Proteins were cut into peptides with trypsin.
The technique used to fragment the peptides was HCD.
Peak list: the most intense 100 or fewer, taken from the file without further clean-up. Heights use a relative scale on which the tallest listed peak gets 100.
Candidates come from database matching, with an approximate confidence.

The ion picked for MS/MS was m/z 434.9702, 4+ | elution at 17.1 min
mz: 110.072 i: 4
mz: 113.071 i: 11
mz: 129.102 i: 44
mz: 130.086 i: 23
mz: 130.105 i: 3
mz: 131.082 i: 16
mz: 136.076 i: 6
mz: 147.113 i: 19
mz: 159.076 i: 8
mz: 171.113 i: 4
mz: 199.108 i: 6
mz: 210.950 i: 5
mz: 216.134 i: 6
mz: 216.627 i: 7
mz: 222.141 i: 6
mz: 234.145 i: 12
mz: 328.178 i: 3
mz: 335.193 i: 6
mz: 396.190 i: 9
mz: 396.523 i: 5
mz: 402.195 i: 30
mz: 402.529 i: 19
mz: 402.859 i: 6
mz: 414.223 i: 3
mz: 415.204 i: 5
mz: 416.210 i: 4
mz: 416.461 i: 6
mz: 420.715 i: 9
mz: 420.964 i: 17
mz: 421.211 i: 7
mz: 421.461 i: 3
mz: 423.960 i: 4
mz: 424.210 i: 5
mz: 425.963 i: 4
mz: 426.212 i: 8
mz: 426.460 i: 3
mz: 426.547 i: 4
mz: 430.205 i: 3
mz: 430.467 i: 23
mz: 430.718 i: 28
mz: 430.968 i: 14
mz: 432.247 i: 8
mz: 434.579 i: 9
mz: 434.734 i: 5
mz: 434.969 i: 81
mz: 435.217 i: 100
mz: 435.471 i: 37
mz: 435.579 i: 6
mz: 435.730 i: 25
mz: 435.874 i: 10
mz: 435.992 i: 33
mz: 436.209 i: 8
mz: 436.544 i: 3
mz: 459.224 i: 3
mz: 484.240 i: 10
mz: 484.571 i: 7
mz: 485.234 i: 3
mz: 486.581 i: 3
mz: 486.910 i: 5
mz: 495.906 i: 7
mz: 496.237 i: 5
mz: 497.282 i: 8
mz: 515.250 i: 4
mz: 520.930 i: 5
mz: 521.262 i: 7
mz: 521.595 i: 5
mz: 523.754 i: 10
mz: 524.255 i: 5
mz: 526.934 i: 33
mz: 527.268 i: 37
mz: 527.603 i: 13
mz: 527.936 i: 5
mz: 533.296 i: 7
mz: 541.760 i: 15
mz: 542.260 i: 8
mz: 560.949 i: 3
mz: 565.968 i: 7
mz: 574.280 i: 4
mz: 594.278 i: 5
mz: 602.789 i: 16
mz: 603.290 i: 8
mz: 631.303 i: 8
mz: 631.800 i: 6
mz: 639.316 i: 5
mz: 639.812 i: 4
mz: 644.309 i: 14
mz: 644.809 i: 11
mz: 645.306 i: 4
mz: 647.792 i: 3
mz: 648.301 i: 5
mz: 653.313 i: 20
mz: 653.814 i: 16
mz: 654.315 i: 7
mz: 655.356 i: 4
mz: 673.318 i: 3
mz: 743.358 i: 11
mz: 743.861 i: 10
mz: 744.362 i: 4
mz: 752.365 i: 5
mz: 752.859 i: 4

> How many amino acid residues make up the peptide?
The peptide has 15 residues.

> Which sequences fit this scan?
GTKRPDDRYDTPTSK (near certain, 99%)

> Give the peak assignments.
y1-18 at 129.102, y1-17 at 130.086, y1-18 M+1 at 130.105, a2 at 131.082, Y immonium at 136.076, y1 at 147.113, b2 at 159.076, int(TP-28) at 171.113, int(TP) at 199.108, y2-18 at 216.134, y4^2 at 216.627, b4^2 at 222.141, y2 at 234.145, b6^2 at 328.178, y3 at 335.193, b10^3 at 402.195, b10^3 M+1 at 402.529, y14^4 at 420.715, y14^4 M+1 at 420.964, y14^4 M+2 at 421.211, y14^4 M+3 at 421.461, precursor-18^4 at 430.467, precursor-17^4 at 430.718, precursor-17^4 M+1 at 430.968, y4 at 432.247, precursor^4 at 434.969, precursor^4 M+1 at 435.217, precursor^4 M+2 at 435.471, y8^2 at 484.240, int(KRPD) at 497.282, y13^3 at 526.934, y13^3 M+1 at 527.268, y13^3 M+2 at 527.603, y13^3 M+3 at 527.936, y5 at 533.296, y9^2 at 541.760, y9^2 M+1 at 542.260, b10-17^2 at 594.278, b10^2 at 602.789, b10^2 M+1 at 603.290, b11-18^2 at 644.309, b11-18^2 M+1 at 644.809, b11-18^2 M+2 at 645.306, y11^2 at 647.792, b11^2 at 653.313, b11^2 M+1 at 653.814, b11^2 M+2 at 654.315, b6 at 655.356, b13-18^2 at 743.358, b13-18^2 M+1 at 743.861, b13-18^2 M+2 at 744.362, b13^2 at 752.365